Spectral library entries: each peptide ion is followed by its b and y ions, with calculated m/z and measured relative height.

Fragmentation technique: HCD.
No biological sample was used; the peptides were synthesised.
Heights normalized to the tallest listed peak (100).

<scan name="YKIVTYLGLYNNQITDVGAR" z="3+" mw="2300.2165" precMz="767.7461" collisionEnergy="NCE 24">
<mass_to_charge>175.1190 246.1561 292.1656 303.1775 402.2459 405.2496 430.2352 487.2567 504.3181 517.2729 544.2782 605.3657 618.3206 625.8098 664.8661 682.3519 710.8626 721.8876 731.4046 767.4046 785.9169 842.4589 848.9363 859.4632 881.5131 899.4601 938.5346 950.4962 973.5061 1051.6187 1087.5491 1214.6820 1250.6124 1328.7249 1442.7678</mass_to_charge>
<I>3.1 3.1 10.9 26.6 18.8 6.2 3.1 4.7 12.5 20.3 6.2 7.8 100.0 10.9 3.1 3.1 6.2 9.4 65.6 20.3 20.3 7.8 4.7 17.2 18.8 4.7 10.9 3.1 15.6 17.2 14.1 7.8 7.8 4.7 1.6</I>
<assignment>"y1" "y2" "b2" "y3" "y4" "b3" "y8^2" "y9^2" "b4" "y5" "y10^2" "b5" "y6" "y11^2" "b11^2" "y12^2" "y13^2" "b12^2" "y7" "y14^2" "b13^2" "b14^2" "y15^2" "y8" "b7" "y16^2" "b8" "b16^2" "y9" "b9" "y10" "b10" "y11" "b11" "b12"</assignment>
</scan>

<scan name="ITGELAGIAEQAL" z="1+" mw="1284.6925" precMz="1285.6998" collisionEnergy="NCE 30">
<mass_to_charge>203.1390 215.1390 331.1976 401.2031 514.2871 585.3243 642.3457 701.3828 755.4298 772.4199 826.4669 955.5095 1083.5681 1154.6052</mass_to_charge>
<I>5.0 6.0 9.0 43.0 9.0 20.0 100.0 7.0 32.0 10.0 17.0 12.0 6.0 14.0</I>
<assignment>"y2" "b2" "y3" "b4" "b5" "b6" "b7" "y7" "b8" "y8" "b9" "b10" "b11" "b12"</assignment>
</scan>

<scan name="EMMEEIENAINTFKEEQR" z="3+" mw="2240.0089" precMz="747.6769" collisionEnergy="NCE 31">
<mass_to_charge>175.1190 261.0904 303.1775 345.1825 392.1308 418.7167 432.2201 469.2405 521.1735 526.2620 561.2627 582.8040 618.3226 650.2160 675.3441 689.3577 739.8654 796.4073 836.4261 860.9286 925.4500 937.4738 990.9702 1051.5167 1056.4905 1164.6007 1235.6378 1349.6808 1478.7234</mass_to_charge>
<I>14.0 100.0 27.0 2.0 10.0 2.0 14.0 4.0 4.0 12.0 24.0 13.0 21.0 3.0 43.0 18.0 73.0 57.0 22.0 47.0 38.0 25.0 32.0 61.0 2.0 27.0 11.0 10.0 7.0</I>
<assignment>"y1" "b2" "y2" "y5^2" "b3" "y6^2" "y3" "y7^2" "b4" "y8^2" "y4" "y9^2" "y10^2" "b5" "y11^2" "y5" "y12^2" "y13^2" "y6" "y14^2" "y15^2" "y7" "y16^2" "y8" "y17^2" "y9" "y10" "y11" "y12"</assignment>
</scan>

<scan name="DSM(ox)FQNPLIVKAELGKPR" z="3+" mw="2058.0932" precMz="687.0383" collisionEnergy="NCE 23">
<mass_to_charge>203.0663 272.1717 350.1017 400.2667 449.7771 457.2881 497.1701 499.3113 555.8533 570.3722 625.2286 660.9218 699.4148 717.9432 739.2715 745.3714 770.4519 781.9725 855.5067 898.5469 929.0244 949.4084 997.6153 1062.4924 1161.5609</mass_to_charge>
<I>3.0 2.0 24.0 1.0 8.0 4.0 8.0 10.0 6.0 4.0 7.0 39.0 3.0 62.0 4.0 1.0 5.0 76.0 100.0 2.0 10.0 1.0 2.0 2.0 2.0</I>
<assignment>"b2" "y2" "b3" "y3" "y8^2" "y4" "b4" "y9^2" "y10^2" "y5" "b5" "y12^2" "y6" "y13^2" "b6" "b13^2" "y7" "y14^2" "y15^2" "y8" "y16^2" "b8" "y9" "b9" "b10"</assignment>
</scan>

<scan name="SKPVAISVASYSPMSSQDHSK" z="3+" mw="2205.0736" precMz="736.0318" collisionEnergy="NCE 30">
<mass_to_charge>147.1128 157.0972 216.1343 234.1448 371.2037 460.2005 486.2307 508.7269 552.2429 596.3766 614.2892 633.7746 677.2906 683.4086 701.3213 712.8091 782.4771 788.3533 805.8594 853.5142 862.4014 897.9200 919.3938 940.5462 995.9806 1016.4466 1103.4786 1190.6416 1266.5419 1353.5740 1424.6111 1610.7115</mass_to_charge>
<I>8.0 3.0 51.0 5.0 11.0 3.0 4.0 64.0 32.0 10.0 3.0 3.0 4.0 3.0 14.0 3.0 9.0 34.0 10.0 14.0 12.0 12.0 20.0 15.0 49.0 100.0 35.0 12.0 14.0 20.0 13.0 4.0</I>
<assignment>"y1" "b3^2" "b2" "y2" "y3" "y8^2" "y4" "y9^2" "y10^2" "b6" "y5" "y11^2" "y12^2" "b7" "y6" "y13^2" "b8" "y7" "y15^2" "b9" "y16^2" "y17^2" "y8" "b10" "y19^2" "y9" "y10" "b12" "y11" "y12" "y13" "y15"</assignment>
</scan>

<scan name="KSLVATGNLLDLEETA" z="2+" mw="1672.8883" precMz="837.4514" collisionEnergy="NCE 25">
<mass_to_charge>191.1026 216.1343 320.1452 329.2183 428.2867 442.7636 449.1878 499.3239 556.8192 562.2719 600.3715 613.3611 657.3930 677.2988 677.8824 742.4037 771.4359 790.3829 792.9276 884.5200 903.4670 997.6041 1074.5314 1112.6310 1175.5790 1225.7151 1246.6161 1354.7577 1483.8003</mass_to_charge>
<I>100.0 3.8 37.2 9.0 56.4 7.7 17.9 42.3 62.8 10.3 30.8 43.6 5.1 12.8 68.0 78.2 15.4 6.4 76.9 38.5 3.8 75.6 5.1 76.9 6.4 60.3 6.4 53.9 23.1</I>
<assignment>"y2" "b2" "y3" "b3" "b4" "b9^2" "y4" "b5" "b11^2" "y5" "b6" "b12^2" "b7" "y6" "b13^2" "b14^2" "b8" "y7" "b15^2" "b9" "y8" "b10" "y10" "b11" "y11" "b12" "y12" "b13" "b14"</assignment>
</scan>

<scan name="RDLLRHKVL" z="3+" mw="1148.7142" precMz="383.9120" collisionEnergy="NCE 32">
<mass_to_charge>132.1019 231.1703 272.1353 327.7059 385.2194 396.2354 460.2829 496.3242 498.3035 509.8171 654.4045</mass_to_charge>
<I>16.0 4.0 19.0 15.0 14.0 24.0 100.0 16.0 9.0 9.0 6.0</I>
<assignment>"y1" "y2" "b2" "b5^2" "b3" "b6^2" "b7^2" "y4" "b4" "b8^2" "b5"</assignment>
</scan>

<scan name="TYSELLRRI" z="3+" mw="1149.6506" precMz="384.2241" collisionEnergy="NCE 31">
<mass_to_charge>132.1019 222.6557 265.1183 279.1977 288.2030 335.7398 400.2610 443.7771 525.3087 557.3882</mass_to_charge>
<I>2.0 1.0 2.0 11.0 3.0 13.0 4.0 100.0 49.0 2.0</I>
<assignment>"y1" "y3^2" "b2" "y4^2" "y2" "y5^2" "y6^2" "y7^2" "y8^2" "y4"</assignment>
</scan>

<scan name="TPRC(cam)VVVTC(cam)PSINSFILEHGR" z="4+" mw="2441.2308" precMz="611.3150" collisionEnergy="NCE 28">
<mass_to_charge>175.1190 232.1404 306.1666 307.6576 357.1918 369.1993 406.7260 457.2498 498.2419 510.5892 515.2395 536.7803 537.2651 544.2717 593.3224 611.3260 614.3079 636.8384 685.3647 713.3763 724.4100 765.3801 812.4447 815.9039 865.4382 871.4785 913.4924 958.5105 1072.5535 1185.6375 1272.6696 1369.7223</mass_to_charge>
<I>2.0 4.0 2.0 6.0 11.0 9.0 7.0 16.0 10.0 6.0 2.0 3.0 4.0 1.0 6.0 45.0 16.0 9.0 100.0 27.0 9.0 16.0 17.0 11.0 5.0 5.0 7.0 6.0 10.0 2.0 2.0 5.0</I>
<assignment>"y1" "y2" "y5^2" "b5^2" "b6^2" "y3" "b7^2" "b8^2" "y4" "y13^3" "b4" "y9^2" "b9^2" "y14^3" "y10^2" "y5" "b5" "y11^2" "y12^2" "b6" "y6" "y13^2" "b7" "y14^2" "y15^2" "y7" "b8" "y8" "y9" "y10" "y11" "y12"</assignment>
</scan>

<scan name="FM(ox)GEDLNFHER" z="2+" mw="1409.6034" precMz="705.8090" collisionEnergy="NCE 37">
<mass_to_charge>175.1190 295.1111 304.1616 351.6695 352.1326 408.2116 441.2205 465.7250 481.1751 554.2318 558.7571 588.2889 596.2021 632.2748 702.3318 815.4158 930.4428 1059.4854 1116.5068 1263.5422</mass_to_charge>
<I>40.0 21.0 27.0 2.0 9.0 3.0 31.0 2.0 2.0 1.0 2.0 34.0 2.0 2.0 47.0 62.0 42.0 14.0 100.0 1.0</I>
<assignment>"y1" "b2" "y2" "y5^2" "b3" "y6^2" "y3" "y7^2" "b4" "b9^2" "y9^2" "y4" "b5" "y10^2" "y5" "y6" "y7" "y8" "y9" "y10"</assignment>
</scan>

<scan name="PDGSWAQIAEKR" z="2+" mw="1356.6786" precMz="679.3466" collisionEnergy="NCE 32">
<mass_to_charge>175.1190 213.0870 270.1085 303.2139 357.1405 432.2565 501.2800 503.2936 543.2198 544.7960 573.3067 614.2569 616.3777 630.8202 742.3155 744.4363 815.4734 855.3995 1001.5527 1055.4792 1088.5847 1145.6062 1183.5742 1260.6332</mass_to_charge>
<I>49.0 39.0 34.0 46.0 36.0 16.0 8.0 43.0 10.0 5.0 38.0 7.0 40.0 23.0 10.0 53.0 100.0 4.0 48.0 3.0 13.0 33.0 5.0 28.0</I>
<assignment>"y1" "b2" "b3" "y2" "b4" "y3" "y8^2" "y4" "b5" "y9^2" "y10^2" "b6" "y5" "y11^2" "b7" "y6" "y7" "b8" "y8" "b10" "y9" "y10" "b11" "y11"</assignment>
</scan>

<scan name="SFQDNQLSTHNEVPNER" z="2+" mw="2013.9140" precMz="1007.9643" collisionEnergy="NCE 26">
<mass_to_charge>515.2573 614.3256 769.3713 994.4701 1182.5498 1500.6714</mass_to_charge>
<I>100.0 12.5 25.0 12.5 25.0 37.5</I>
<assignment>"y4" "y5" "y13^2" "y8" "y10" "b13"</assignment>
</scan>

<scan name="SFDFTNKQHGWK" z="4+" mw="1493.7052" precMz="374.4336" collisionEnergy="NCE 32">
<mass_to_charge>147.1128 219.1152 235.1077 333.1921 350.1347 390.2136 392.2166 499.7620 527.2725 573.2961 630.8096 655.3311 783.4260 897.4689 998.5167</mass_to_charge>
<I>57.0 4.0 100.0 10.0 6.0 20.0 5.0 27.0 18.0 10.0 4.0 10.0 10.0 7.0 4.0</I>
<assignment>"y1" "y5^3" "b2" "y2" "b3" "y3" "y6^2" "y8^2" "y4" "y9^2" "y10^2" "y5" "y6" "y7" "y8"</assignment>
</scan>

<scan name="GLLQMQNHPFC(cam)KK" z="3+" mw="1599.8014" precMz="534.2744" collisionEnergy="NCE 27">
<mass_to_charge>147.1128 171.1128 275.2078 284.1969 340.1834 408.7129 435.2384 465.7343 529.7637 582.3068 595.2839 659.3132 679.3596 715.8552 727.8552 816.4185 922.4564 930.4614 1058.5200</mass_to_charge>
<I>10.0 26.0 2.0 9.0 4.0 2.0 2.0 5.0 12.0 2.0 76.0 66.0 14.0 100.0 1.0 1.0 2.0 3.0 2.0</I>
<assignment>"y1" "b2" "y2" "b3" "y5^2" "y6^2" "y3" "y7^2" "y8^2" "y4" "y9^2" "y10^2" "y5" "y11^2" "b12^2" "y6" "b8" "y7" "y8"</assignment>
</scan>